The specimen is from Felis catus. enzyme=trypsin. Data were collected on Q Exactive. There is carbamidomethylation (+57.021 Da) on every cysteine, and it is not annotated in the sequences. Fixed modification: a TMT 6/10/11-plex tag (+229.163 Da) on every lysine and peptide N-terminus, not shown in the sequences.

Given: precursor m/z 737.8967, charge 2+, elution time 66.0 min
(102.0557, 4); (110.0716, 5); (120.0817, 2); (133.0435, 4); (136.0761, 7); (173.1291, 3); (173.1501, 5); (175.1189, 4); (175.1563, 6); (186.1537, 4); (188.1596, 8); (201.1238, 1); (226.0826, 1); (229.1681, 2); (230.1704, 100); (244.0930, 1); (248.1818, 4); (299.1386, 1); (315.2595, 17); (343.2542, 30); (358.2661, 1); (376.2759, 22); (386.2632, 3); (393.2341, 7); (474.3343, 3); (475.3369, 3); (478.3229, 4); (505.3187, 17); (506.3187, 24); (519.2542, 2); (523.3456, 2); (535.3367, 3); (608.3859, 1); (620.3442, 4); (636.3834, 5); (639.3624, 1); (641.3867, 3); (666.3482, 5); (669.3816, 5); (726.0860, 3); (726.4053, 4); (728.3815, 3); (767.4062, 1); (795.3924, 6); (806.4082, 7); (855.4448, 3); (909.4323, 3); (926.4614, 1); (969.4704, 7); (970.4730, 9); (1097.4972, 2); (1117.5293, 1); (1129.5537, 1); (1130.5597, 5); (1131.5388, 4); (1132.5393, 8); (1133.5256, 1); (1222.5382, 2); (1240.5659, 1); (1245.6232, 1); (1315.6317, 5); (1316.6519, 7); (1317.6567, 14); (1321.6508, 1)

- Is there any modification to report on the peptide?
  No, none.

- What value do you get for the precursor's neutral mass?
  1473.779 Da, calculated as (m/z − 1.00728) × 2.

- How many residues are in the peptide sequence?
  Its length is 8 residues.

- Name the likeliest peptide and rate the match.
  LYYGEDEK
Confidence: high, 99%

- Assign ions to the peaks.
  230.17 = intact tag, 343.25 = b1, 506.32 = b2, 376.28 = y1, 315.26 = a1, 505.32 = y2, 970.47 = b6, 1132.54 = y7, 806.41 = y5, 969.47 = y6, 136.08 = imm(Y), 669.38 = b3, 478.32 = a2, 726.41 = b4, 620.34 = y3, 102.06 = imm(E), 855.44 = b5, 641.39 = a3, 358.27 = y1-H2O

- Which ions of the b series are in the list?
  b1, b2, b3, b4, b5 and b6.

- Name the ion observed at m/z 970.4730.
  m/z 970.4730 corresponds to b6, i.e. the first 6 residues (LYYGED), charge 1+.

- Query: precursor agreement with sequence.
  m/z (calc) = 737.8951; error = +2.1 ppm.

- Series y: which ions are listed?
  y1, y2, y3, y5, y6 and y7.